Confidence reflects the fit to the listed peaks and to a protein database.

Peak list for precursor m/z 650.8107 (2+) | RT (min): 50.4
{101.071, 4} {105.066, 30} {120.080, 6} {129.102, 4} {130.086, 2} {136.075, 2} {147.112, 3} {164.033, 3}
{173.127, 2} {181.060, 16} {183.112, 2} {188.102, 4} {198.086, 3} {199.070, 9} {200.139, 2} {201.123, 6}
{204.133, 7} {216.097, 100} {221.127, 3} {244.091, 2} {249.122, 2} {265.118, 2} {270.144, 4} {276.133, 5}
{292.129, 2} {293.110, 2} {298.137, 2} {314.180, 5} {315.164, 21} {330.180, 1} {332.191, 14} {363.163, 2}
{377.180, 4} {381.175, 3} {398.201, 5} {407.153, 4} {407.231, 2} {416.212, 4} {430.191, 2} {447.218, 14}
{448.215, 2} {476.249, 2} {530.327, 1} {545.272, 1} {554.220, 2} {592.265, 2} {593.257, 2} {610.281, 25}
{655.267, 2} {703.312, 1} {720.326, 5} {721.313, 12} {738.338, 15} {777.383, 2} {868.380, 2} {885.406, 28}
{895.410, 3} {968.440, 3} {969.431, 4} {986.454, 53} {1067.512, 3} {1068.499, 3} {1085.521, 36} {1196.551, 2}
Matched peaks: y1 147.112 | y2 204.133 | y3 332.191 | y4 447.218 | y5 610.281 | y6 738.338 | y7 885.406 | y8 986.454 | y9 1085.521 | b2 216.097 | b3 315.164 | b4 416.212 | b8 969.431 | y1-H2O 129.102 | y1-NH3 130.086 | y3-H2O 314.180 | y4-NH3 430.191 | y5-H2O 592.265 | y5-NH3 593.257 | y6-H2O 720.326 | y6-NH3 721.313 | y7-NH3 868.380 | y8-H2O 968.440 | y9-H2O 1067.512 | y9-NH3 1068.499 | y10-NH3 1196.551 | b2-H2O 198.086 | b2-NH3 199.070 | b3-NH3 298.137 | b4-H2O 398.201 | b5-H2O 545.272 | a2 188.102 | int VT-CO 173.127 | int VT-H2O 183.112 | int VT 201.123 | int TF-CO 221.127 | int DQ 244.091 | int TF 249.122 | int FQ 276.133 | int QY 292.129 | int TFQ 377.180 | int QYD 407.153 | int QVTF 476.249 | int FQYD 554.220 | Imm-Q 101.071 | Imm-F 120.080 | Imm-Y 136.075
Best hit: SQVTFQYDQGK
Confidence: confident, 99%
Modified residues: none | Theoretical neutral mass: 1299.6095 Da | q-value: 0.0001 | From protein: S-adenosylmethionine synthase (metK, Q9KUP3) | Residues: 168-178 | Measured neutral mass: 1299.607 Da

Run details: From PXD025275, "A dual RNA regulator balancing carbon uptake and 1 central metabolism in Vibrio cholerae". Species: Vibrio cholerae O1 biovar El Tor str. N16961. Sample conditions: material: cell lysate immunoprecipitate; genotype: wild type with empty vector control; treatment: anti-FLAG pull-down; medium: LB; time: mid-log phase. The proteins had been digested by trypsin. Measured on Q Exactive Plus (HCD).